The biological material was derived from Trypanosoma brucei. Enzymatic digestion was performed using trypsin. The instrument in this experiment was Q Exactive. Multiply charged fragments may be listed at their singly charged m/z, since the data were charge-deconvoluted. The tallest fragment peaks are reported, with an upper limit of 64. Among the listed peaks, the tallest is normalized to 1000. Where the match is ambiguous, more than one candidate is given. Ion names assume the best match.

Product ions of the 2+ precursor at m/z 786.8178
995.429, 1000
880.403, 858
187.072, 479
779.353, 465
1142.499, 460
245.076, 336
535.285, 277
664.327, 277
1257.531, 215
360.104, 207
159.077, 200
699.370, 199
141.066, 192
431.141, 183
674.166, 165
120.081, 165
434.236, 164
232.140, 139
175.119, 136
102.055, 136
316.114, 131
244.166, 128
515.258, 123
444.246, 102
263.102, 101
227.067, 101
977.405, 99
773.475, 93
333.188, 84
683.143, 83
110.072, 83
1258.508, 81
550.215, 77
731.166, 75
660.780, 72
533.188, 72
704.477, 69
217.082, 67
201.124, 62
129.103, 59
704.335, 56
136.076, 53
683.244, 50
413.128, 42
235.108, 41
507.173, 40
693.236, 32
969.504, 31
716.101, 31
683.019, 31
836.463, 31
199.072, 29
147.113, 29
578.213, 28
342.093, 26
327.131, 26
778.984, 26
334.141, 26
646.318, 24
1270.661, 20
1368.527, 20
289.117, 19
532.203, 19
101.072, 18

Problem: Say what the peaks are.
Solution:
102.055 imm E
120.081 imm F
159.077 a2
175.119 y1
187.072 b2
199.072 int(DT-18)
217.082 int(DT)
227.067 int(DE-18)
232.140 y2
235.108 int(DF-28)
245.076 int(DE)
263.102 int(DF)
316.114 b3
333.188 y3
342.093 int(DED-18)
360.104 int(DED)
413.128 b4-18
431.141 b4
434.236 y4
507.173 int(DEDF)
535.285 y5
550.215 a5
578.213 b5
646.318 y6-18
664.327 y6
693.236 b6
779.353 y7
880.403 y8
995.429 y9
1142.499 y10
1257.531 y11

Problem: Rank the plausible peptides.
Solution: ADEDFDTDETTTGR
ID confidence: 99%
Close rivals: n/a